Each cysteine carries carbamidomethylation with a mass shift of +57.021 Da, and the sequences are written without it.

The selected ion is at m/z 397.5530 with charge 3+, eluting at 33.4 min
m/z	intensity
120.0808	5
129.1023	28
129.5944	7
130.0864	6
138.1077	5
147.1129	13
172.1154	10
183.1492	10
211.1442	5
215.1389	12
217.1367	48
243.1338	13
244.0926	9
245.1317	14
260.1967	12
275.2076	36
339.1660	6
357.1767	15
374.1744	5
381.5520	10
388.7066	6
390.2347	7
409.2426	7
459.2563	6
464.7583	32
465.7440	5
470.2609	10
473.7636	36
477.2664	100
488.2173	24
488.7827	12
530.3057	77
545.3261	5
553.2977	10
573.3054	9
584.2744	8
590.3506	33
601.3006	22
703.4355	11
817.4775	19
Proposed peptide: MLENLLSDKK (99%)
Molecular formula: C51H91N13O17S; Error: -0.4 ppm; Share of listed intensity explained: 87%; Order not shown by the fragments: none
Explained peaks: y4+ = 477.2664, y9++ = 530.3057, a2+ = 217.1367, y8++ = 473.7636, y2+ = 275.2076, y5+ = 590.3506, y8-H2O++ = 464.7583, y1-H2O+ = 129.1023, b4+ = 488.2173, b5+ = 601.3006, y7+ = 817.4775, internal LEN = 357.1767, b2+ = 245.1317, internal LE = 243.1338, y1+ = 147.1129, internal LE-CO = 215.1389, y6+ = 703.4355, internal LENL = 470.2609, a5+ = 573.3054, internal EN = 244.0926, b5-NH3+ = 584.2744, y3+ = 390.2347, y7++ = 409.2426, y2-NH3++ = 129.5944, internal LEN-H2O = 339.1660, y4-H2O+ = 459.2563, y1-NH3+ = 130.0864, b3+ = 374.1744, y2++ = 138.1077

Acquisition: For these spectra the fragmentation method was HCD. Origin: chemical peptide synthesis.